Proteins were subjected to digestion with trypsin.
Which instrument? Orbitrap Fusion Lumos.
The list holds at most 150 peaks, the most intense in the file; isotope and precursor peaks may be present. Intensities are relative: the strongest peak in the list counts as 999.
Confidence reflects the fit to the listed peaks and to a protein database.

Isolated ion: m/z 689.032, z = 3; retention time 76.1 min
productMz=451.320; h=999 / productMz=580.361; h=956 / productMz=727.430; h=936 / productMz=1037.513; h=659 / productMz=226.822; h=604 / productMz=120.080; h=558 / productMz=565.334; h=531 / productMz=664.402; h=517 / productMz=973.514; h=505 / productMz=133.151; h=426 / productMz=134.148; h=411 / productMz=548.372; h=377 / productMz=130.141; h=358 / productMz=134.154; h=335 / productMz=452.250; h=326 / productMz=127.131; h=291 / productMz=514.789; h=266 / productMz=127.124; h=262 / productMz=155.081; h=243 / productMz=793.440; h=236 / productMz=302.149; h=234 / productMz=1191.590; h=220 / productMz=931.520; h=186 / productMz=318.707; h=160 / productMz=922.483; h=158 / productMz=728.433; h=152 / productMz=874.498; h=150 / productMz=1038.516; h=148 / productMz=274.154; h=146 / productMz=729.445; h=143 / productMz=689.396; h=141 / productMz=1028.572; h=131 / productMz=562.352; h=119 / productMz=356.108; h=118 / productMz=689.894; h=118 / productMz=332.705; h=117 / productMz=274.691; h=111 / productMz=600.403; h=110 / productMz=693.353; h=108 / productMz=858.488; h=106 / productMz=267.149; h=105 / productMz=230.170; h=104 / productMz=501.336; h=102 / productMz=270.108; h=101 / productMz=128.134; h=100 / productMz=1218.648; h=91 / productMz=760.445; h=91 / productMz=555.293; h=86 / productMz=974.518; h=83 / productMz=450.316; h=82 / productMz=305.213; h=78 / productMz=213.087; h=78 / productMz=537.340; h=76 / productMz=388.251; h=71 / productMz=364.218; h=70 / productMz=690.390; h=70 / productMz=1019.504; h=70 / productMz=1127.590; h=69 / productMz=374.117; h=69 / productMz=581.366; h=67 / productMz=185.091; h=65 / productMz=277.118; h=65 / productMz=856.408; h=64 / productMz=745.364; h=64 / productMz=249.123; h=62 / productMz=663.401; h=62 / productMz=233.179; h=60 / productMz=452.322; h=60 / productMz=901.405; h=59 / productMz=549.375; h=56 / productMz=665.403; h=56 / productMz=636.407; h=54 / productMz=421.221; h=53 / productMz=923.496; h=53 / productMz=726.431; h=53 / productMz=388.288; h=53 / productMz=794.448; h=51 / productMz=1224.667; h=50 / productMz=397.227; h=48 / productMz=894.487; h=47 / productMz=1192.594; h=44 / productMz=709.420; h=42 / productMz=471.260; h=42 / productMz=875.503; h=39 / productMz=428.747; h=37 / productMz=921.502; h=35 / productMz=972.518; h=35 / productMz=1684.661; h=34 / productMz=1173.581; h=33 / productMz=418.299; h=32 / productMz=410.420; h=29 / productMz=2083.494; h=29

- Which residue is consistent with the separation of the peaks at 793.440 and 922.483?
  Difference 129.043, in line with glutamate (E) (residue mass 129.043).

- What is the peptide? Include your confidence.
  1. (+304.21)-M(+15.99)LVEEDPGFFEK(+304.21) - firm

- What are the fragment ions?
  451.320 y1, 580.361 y2, 727.430 y3, 364.218 y3 2+, 874.498 y4, 931.520 y5, 1028.572 y6, 514.789 y6 2+, 452.250 b1, 565.334 b2, 664.402 b3, 793.440 b4, 922.483 b5, 1037.513 b6, 1191.590 b8, 562.352 y2-H2O, 709.420 y3-H2O, 428.747 y4-H2O 2+, 501.336 b2-CH4SO, 600.403 b3-CH4SO, 729.445 b4-CH4SO, 858.488 b5-CH4SO, 973.514 b6-CH4SO, 1019.504 b6-H2O, 1127.590 b8-CH4SO, 1173.581 b8-H2O, 537.340 a2, 636.407 a3, 894.487 a5, 155.081 internal PG, 185.091 internal DP-CO, 213.087 internal DP, 249.123 internal FE-CO, 270.108 internal DPG, 277.118 internal FE, 302.149 internal PGF, 356.108 internal EED-H2O, 374.117 internal EED, 120.080 imm F, 305.213 intact tag, 127.124 tag reporter, 127.131 tag reporter, 128.134 tag reporter, 130.141 tag reporter, 133.151 tag reporter, 134.148 tag reporter, 134.154 tag reporter, 452.322 y1 isotope, 581.366 y2 isotope, 665.403 b3 isotope, 728.433 y3 isotope, 794.448 b4 isotope, 875.503 y4 isotope, 974.518 b6-CH4SO isotope, 1038.516 b6 isotope, 1192.594 b8 isotope

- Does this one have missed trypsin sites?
  The peptide contains none.